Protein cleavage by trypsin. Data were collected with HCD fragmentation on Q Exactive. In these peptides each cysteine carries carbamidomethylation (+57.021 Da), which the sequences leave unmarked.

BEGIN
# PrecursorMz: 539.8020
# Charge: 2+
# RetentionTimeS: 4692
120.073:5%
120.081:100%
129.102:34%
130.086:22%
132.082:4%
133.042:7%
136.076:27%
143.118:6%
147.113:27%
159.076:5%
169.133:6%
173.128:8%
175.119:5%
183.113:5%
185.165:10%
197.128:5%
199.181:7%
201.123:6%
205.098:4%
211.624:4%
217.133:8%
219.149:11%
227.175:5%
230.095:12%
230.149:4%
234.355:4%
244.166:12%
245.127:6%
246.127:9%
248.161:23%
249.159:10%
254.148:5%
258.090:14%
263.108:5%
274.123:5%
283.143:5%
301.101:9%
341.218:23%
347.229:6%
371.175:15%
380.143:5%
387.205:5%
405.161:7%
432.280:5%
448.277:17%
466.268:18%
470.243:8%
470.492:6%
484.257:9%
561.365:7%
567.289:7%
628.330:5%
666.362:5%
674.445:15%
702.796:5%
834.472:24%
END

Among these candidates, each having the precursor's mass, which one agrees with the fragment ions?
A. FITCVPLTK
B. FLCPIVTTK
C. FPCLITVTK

FPCLITVTK, option C.

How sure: confident, 99%
Fragment assignments:
F immonium 120.081
y1-18 129.102
y1-17 130.086
C(cam) immonium 133.042
y1 147.113
int TV-28 173.128
int TV-18 183.113
int LI-28 199.181
int TV 201.123
a2 217.133
int LI 227.175
int PC-28 230.095
y2-18 230.149
b2 245.127
int CL-28 246.127
y2 248.161
int PC 258.090
int CL 274.123
y3 347.229
int PCL 371.175
int CLI 387.205
b3 405.161
y4 448.277
y8^2 466.268
int PCLI 484.257
y5 561.365
y6 674.445
y7 834.472